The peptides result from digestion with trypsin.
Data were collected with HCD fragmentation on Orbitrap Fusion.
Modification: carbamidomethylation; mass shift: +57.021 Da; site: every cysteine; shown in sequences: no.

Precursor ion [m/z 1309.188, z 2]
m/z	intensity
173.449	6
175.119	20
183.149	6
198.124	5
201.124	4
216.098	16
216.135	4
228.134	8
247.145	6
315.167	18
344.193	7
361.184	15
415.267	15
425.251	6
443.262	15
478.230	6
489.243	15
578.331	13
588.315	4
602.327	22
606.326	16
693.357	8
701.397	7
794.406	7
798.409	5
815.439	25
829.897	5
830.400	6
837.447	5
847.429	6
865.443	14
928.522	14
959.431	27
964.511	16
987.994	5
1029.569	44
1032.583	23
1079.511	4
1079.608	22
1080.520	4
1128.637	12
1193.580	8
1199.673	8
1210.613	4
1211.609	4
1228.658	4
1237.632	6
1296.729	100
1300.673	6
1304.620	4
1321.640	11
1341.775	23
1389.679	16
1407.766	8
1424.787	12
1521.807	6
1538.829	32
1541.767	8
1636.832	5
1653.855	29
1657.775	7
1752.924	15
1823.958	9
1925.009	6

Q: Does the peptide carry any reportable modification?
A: The answer is no.

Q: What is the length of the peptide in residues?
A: Number of residues: 24.

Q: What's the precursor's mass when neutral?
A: A neutral mass of 2616.361 Da follows from (m/z − 1.00728) × 2.

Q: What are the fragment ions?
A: 175.119 y1; 198.124 b2-H2O; 201.124 internal-VT; 216.098 internal-SQ; 216.135 b2; 228.134 internal-QV; 315.167 internal-SQV; 344.193 b3; 361.184 y3; 415.267 a4; 425.251 b4-H2O; 443.262 b4; 478.230 internal-SQVY; 489.243 y4; 578.331 a5; 588.315 b5-H2O; 602.327 y5; 606.326 b5; 693.357 b6; 701.397 y6; 794.406 b7; 798.409 y7-NH3; 815.439 y7; 837.447 a8; 847.429 b8-H2O; 865.443 b8; 928.522 y8; 964.511 b9; 1029.569 y9; 1128.637 y10; 1193.580 b11; 1199.673 y11; 1296.729 y12; 1300.673 precursor-NH3++; 1304.620 b12-NH3; 1321.640 b12; 1407.766 y13-NH3; 1424.787 y13; 1521.807 y14-NH3; 1538.829 y14; 1636.832 y15-NH3; 1653.855 y15; 1752.924 y16; 1823.958 y17; 1925.009 y18

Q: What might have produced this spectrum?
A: KSQVYSTAVDNQPAVTINVLQGER, probability 99%

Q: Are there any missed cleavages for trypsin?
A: Yes; the enzyme missed 1, after K1.